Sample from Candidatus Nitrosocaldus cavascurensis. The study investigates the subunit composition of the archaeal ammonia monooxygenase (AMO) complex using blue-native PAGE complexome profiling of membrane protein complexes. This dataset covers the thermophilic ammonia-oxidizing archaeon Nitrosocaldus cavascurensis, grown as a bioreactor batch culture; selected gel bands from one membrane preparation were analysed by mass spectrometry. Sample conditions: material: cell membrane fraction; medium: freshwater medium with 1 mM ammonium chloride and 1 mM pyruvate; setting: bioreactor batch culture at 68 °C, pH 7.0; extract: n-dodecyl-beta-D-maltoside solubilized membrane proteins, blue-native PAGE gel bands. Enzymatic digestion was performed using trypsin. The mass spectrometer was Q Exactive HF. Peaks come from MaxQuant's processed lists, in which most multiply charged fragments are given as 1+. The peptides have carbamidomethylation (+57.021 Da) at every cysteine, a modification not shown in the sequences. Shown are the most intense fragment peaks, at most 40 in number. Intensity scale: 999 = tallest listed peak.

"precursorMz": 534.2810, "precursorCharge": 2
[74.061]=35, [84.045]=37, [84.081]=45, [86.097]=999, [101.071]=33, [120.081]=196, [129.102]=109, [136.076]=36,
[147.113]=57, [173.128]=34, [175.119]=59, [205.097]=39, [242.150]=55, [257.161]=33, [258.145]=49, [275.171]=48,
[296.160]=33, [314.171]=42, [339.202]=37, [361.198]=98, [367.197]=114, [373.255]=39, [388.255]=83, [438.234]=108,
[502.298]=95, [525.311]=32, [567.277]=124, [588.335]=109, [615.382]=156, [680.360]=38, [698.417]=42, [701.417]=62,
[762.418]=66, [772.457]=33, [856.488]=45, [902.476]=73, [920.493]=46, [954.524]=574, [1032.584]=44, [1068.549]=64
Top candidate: FGTM(ox)IEVVR
Certainty: confident, 99%
Modifications: oxidation on M4 | Bond coverage: 7 of 8 | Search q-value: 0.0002 | Protein's organism: Candidatus Nitrosocaldus | Stretches of unproven order: none
Ions assigned: Imm-T at 74.061, Imm-E-H2O at 84.045, Imm-L/I at 86.097, Imm-F at 120.081, y1+ at 175.119, b2+ at 205.097, y2-NH3+ at 257.161, y3+ at 373.255, y4+ at 502.298, y5+ at 615.382, y6-CH4SO+ at 698.417, y6+ at 762.418, y8-CH4SO+ at 856.488, y8-H2O+ at 902.476, y8+ at 920.493